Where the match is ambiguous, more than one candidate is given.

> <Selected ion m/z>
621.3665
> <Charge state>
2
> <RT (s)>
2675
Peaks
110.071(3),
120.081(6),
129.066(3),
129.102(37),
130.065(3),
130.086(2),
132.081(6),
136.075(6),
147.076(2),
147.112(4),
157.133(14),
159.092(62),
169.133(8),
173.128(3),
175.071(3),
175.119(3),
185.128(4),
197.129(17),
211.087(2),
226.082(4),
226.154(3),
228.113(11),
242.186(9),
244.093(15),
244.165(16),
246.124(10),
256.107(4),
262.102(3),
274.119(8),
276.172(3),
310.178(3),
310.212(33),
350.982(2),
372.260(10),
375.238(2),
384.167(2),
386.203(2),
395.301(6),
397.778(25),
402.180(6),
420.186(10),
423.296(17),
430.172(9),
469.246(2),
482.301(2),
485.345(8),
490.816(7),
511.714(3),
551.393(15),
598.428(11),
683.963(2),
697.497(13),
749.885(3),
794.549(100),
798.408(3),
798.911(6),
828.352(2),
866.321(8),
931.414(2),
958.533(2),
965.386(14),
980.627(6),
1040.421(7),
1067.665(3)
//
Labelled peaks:
129.10  y_1-H2O
130.09  y_1-NH3
147.08  a_2
147.11  y_1
159.09  immonium W
169.13  PV-CO internal
175.07  b_2
197.13  PV internal
226.15  y_2-H2O
242.19  LK internal
244.09  b_3-H2O
244.17  y_2
246.12  SW-CO internal
256.11  SW-H2O internal
262.10  b_3
274.12  SW internal
310.21  PVI internal
372.26  y_3
397.78  y_7(2+)
423.30  PVIL internal
430.17  b_4-H2O
482.30  y_8-NH3(2+)
485.35  y_4
490.82  y_8(2+)
551.39  PVILK internal
598.43  y_5
697.50  y_6
794.55  y_7
980.63  y_8
1067.67  y_9
Top candidate: SSSWPVILKPK (high)
Modifications: none
Elemental formula: C59H96N14O15
Calculated monoisotopic mass: 1240.7180 Da
Precursor error: +0.4 ppm
Neutral mass: 1240.718 Da

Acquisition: In terms of species, the sample is from Homo sapiens. Peptide fragmentation: HCD.